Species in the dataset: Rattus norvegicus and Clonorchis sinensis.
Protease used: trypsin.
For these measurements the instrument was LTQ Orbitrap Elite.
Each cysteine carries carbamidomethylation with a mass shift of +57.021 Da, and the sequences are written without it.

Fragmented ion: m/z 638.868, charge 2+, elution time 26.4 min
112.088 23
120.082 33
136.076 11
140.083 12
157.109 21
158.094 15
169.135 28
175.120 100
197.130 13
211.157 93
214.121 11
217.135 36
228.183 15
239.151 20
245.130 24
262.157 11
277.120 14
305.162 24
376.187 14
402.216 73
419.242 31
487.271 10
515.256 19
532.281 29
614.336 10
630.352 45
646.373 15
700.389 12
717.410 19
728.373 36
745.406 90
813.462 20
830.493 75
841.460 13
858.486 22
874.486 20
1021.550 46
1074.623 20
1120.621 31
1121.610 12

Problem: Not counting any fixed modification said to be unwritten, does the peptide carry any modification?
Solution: Negative.

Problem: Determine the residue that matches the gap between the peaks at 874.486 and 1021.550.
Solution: Delta = 147.064; match: phenylalanine (F) (residue mass 147.068).

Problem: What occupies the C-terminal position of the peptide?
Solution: Arginine (R)

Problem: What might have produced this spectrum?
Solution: RVFEVNLPFR (99%)

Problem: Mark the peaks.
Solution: 175.120 -> y1 | 419.242 -> y3 | 646.373 -> y5 | 874.486 -> y7 | 1021.550 -> y8 | 1120.621 -> y9 | 745.406 -> b6 | 858.486 -> b7 | 157.109 -> y1-18 | 158.094 -> y1-17 | 305.162 -> y2-17 | 402.216 -> y3-17 | 239.151 -> b2-17 | 614.336 -> b5-17 | 728.373 -> b6-17 | 841.460 -> b7-17 | 228.183 -> a2 | 717.410 -> a6 | 830.493 -> a7 | 630.352 -> parent-17^2 | 214.121 -> VN internal | 217.135 -> PF-28 internal | 245.130 -> PF internal | 277.120 -> FE internal | 376.187 -> VFE internal | 112.088 -> Imm-R-17 | 120.082 -> Imm-F

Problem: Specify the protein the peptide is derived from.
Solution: glutamate dehydrogenase [NAD(P)(+)] (CLF_110991, G7YLC0, Clonorchis sinensis), residues 109 to 118; the same sequence is also encoded elsewhere (other genes: 1).